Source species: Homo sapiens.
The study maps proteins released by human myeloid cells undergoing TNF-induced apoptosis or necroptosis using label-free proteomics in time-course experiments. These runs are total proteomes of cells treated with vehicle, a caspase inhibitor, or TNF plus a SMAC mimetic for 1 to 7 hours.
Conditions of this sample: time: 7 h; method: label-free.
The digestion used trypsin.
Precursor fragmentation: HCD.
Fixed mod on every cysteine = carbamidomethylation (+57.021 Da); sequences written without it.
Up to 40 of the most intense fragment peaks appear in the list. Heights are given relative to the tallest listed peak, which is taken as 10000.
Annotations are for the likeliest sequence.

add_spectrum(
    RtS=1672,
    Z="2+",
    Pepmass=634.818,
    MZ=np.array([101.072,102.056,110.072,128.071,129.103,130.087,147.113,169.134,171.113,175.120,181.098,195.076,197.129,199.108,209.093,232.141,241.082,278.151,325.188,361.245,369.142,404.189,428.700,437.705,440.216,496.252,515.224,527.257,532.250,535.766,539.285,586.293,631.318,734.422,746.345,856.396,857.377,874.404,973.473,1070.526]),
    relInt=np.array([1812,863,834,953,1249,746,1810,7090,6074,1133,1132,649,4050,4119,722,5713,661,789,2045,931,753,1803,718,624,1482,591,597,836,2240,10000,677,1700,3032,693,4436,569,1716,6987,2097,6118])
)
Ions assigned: 175.120: y1 +R | 232.141: y2 +G | 404.189: y4 +GD | 532.250: y5 +Q | 631.318: y6 +V | 746.345: y7 +D | 874.404: y8 +Q | 437.705: y8 2+ | 973.473: y9 +V | 1070.526: y10 +P | 535.766: y10 2+ | 586.293: y11 2+ +T | 199.108: b2 +PT | 515.224: y5-NH3 | 856.396: y8-H2O | 857.377: y8-NH3 | 428.700: y8-H2O 2+ | 527.257: y10-NH3 2+ | 181.098: b2-H2O | 278.151: b3-H2O | 171.113: a2 | 169.134: int. PV-CO | 197.129: int. PV | 325.188: int. PVQ | 440.216: int. PVQD | 539.285: int. PVQDV | 101.072: imm Q
Interpretation: PTPVQDVQGDGR
Posterior probability: 99%
Theoretical neutral mass: 1267.6157 Da | Explained intensity: 87% | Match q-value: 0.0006 | Order not fixed by the main ion series: G9-D10